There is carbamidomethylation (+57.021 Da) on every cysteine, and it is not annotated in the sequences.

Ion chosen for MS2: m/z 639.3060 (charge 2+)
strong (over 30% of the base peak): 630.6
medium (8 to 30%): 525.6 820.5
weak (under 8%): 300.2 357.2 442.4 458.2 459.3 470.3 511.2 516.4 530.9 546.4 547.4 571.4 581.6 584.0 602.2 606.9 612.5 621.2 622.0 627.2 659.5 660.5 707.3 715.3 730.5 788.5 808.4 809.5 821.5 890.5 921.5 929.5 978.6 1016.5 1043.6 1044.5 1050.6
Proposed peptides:
#1 (ac)-ADAGTPMTTGVSK: 0.90
Chemical formula: C52H88N14O21S
Calculated mass: 1276.5969 Da
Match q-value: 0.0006
Species: Chlamydomonas reinhardtii
Measured neutral mass: 1276.597 Da
Order taken from the database: A1-D2, P6-V11, S12-K13
Fragment assignments: 630.6: precursor-H2O 2+, 820.5: y8, 525.6: y11 2+, 458.2: b5, 821.5: y8 isotope, 978.6: y10, 357.2: b4, 1044.5: b11, 459.3: b5 isotope, 1016.5: a11, 921.5: y9, 300.2: b3

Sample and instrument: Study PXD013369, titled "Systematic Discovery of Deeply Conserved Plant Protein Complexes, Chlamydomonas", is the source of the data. Organism of origin: Chlamydomonas reinhardtii. Proteins were subjected to digestion with trypsin. Fragment tolerance: 0.5 m/z.